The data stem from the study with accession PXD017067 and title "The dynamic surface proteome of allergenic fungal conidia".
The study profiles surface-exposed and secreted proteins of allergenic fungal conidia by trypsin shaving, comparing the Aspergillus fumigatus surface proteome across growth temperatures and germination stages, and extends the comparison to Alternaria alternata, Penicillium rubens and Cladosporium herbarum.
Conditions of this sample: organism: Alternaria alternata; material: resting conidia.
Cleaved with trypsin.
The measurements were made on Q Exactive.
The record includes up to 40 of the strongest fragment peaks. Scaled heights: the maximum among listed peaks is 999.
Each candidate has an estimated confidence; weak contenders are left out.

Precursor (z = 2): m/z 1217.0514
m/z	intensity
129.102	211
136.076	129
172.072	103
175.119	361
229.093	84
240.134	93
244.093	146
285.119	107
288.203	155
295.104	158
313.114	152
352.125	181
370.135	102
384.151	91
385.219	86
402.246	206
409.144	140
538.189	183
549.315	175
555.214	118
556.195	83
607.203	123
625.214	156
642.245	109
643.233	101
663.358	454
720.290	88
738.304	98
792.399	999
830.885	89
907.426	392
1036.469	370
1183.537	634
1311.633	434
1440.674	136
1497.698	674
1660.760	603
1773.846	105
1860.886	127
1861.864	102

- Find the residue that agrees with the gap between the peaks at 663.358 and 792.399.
  Between the peaks lies a gap of 129.041, matching glutamate (E), for which the residue mass is 129.043.

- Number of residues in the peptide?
  Peptide length = 22 residues.

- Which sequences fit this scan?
  GNGTGGESIYGEKFEDENFNLR, probability 99%

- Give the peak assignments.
  136.076,Y immonium
172.072,b2
175.119,y1
229.093,b3
244.093,EN internal
288.203,y2
313.114,b4-NH3
370.135,b5-NH3
385.219,y3-NH3
402.246,y3
549.315,y4
555.214,b7-H2O
556.195,b7-NH3
642.245,b8-H2O
643.233,b8-NH3
663.358,y5
792.399,y6
830.885,y13^2
907.426,y7
1036.469,y8
1183.537,y9
1311.633,y10
1440.674,y11
1497.698,y12
1660.760,y13
1773.846,y14
1860.886,y15